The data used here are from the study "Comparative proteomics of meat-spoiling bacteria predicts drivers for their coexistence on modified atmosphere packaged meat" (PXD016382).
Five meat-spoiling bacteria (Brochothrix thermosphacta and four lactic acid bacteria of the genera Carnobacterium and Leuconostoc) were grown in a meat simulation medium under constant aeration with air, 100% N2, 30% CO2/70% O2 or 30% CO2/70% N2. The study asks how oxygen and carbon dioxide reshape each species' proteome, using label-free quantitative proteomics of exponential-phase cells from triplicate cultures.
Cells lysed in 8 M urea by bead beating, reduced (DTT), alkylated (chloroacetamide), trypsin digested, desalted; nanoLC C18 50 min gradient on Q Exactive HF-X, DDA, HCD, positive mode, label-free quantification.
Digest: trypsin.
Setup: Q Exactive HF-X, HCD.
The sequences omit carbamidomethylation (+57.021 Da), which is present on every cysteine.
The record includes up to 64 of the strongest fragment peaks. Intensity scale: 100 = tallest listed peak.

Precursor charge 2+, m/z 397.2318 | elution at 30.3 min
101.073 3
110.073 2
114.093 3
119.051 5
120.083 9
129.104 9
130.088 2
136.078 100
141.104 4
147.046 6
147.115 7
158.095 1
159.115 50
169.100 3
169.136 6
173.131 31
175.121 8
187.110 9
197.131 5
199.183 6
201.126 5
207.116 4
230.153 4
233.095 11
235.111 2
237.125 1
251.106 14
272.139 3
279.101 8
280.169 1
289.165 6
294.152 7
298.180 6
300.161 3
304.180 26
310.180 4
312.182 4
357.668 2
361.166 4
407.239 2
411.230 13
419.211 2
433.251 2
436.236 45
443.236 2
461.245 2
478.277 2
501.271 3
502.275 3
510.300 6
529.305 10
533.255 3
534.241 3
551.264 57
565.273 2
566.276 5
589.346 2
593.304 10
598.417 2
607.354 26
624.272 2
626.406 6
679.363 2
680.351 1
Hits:
- SVPVTYK 98%
Formula: C37H60N8O11
Theoretical neutral mass: 792.4382 Da
Error: +13.7 ppm
Observed mass: 792.449 Da
Order not shown by the fragments: S1-V2
Peak identities:
101.073 3 n/a
110.073 2 n/a
114.093 3 n/a
119.051 5 n/a
120.083 9 n/a
129.104 9 y1-H2O
130.088 2 y1-NH3
136.078 100 Imm-Y
141.104 4 n/a
147.046 6 n/a
147.115 7 y1
158.095 1 n/a
159.115 50 a2
169.100 3 b2-H2O
169.136 6 internal VP-CO
173.131 31 internal VT-CO
175.121 8 n/a
187.110 9 b2
197.131 5 internal VP
199.183 6 n/a
201.126 5 internal VT
207.116 4 n/a
230.153 4 n/a
233.095 11 n/a
235.111 2 n/a
237.125 1 n/a
251.106 14 n/a
272.139 3 n/a
279.101 8 n/a
280.169 1 internal PVT-H2O
289.165 6 n/a
294.152 7 n/a
298.180 6 internal PVT
300.161 3 n/a
304.180 26 y5 2+
310.180 4 y2
312.182 4 n/a
357.668 2 n/a
361.166 4 n/a
407.239 2 n/a
411.230 13 y3
419.211 2 n/a
433.251 2 n/a
436.236 45 n/a
443.236 2 n/a
461.245 2 internal PVTY
478.277 2 n/a
501.271 3 n/a
502.275 3 n/a
510.300 6 y4
529.305 10 n/a
533.255 3 n/a
534.241 3 n/a
551.264 57 n/a
565.273 2 n/a
566.276 5 n/a
589.346 2 y5-H2O
593.304 10 n/a
598.417 2 n/a
607.354 26 y5
624.272 2 n/a
626.406 6 n/a
679.363 2 n/a
680.351 1 n/a